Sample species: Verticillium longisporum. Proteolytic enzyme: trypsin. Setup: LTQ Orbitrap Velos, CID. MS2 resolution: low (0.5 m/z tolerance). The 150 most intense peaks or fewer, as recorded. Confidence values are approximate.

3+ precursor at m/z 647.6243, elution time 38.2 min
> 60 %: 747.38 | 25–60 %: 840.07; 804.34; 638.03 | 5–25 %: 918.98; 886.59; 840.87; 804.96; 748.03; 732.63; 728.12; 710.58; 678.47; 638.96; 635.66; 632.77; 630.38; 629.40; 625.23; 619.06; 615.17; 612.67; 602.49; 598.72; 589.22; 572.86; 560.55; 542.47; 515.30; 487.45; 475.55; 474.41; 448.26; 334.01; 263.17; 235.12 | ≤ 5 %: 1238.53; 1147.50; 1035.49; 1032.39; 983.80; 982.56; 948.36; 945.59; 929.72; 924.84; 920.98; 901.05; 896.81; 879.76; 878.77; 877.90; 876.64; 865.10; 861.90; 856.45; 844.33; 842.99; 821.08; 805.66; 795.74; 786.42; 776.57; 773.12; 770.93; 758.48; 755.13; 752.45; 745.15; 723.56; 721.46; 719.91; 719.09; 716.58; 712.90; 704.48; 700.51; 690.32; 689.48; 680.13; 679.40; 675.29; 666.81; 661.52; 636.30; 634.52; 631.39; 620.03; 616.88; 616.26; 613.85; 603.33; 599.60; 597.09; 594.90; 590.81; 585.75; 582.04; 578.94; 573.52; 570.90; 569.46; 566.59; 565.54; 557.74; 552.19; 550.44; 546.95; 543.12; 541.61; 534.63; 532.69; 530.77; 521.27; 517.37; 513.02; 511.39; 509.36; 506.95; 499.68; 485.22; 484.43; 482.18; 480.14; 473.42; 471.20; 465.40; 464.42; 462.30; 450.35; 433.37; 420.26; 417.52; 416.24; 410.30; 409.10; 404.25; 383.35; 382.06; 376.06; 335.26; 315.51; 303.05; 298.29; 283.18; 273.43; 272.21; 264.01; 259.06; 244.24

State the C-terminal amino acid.
The residue is arginine (R).

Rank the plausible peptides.
DFANPSIHDM[+15.9949]YFPQSR
Posterior probability: 0.99
Next best: none in contention

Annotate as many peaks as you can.
y12++ at 747.38 | y14++ at 840.07 | y13++ at 804.34 | b6-NH3 at 615.17 | y9++ at 598.72 | b12++ at 728.12 | b2 at 263.17 | b4 at 448.26 | y4 at 487.45 | b6-NH3 iso1 at 616.26 | y5 at 634.52

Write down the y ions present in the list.
y4, y5, y9, y12, y13 and y14.

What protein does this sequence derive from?
glucan endo-1,3-beta-D-glucosidase (BN1723_012082, A0A0G4LEE6), residues 1239 to 1254 (not unique: other genes encoding it, 2).

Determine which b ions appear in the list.
b2, b4 and b12.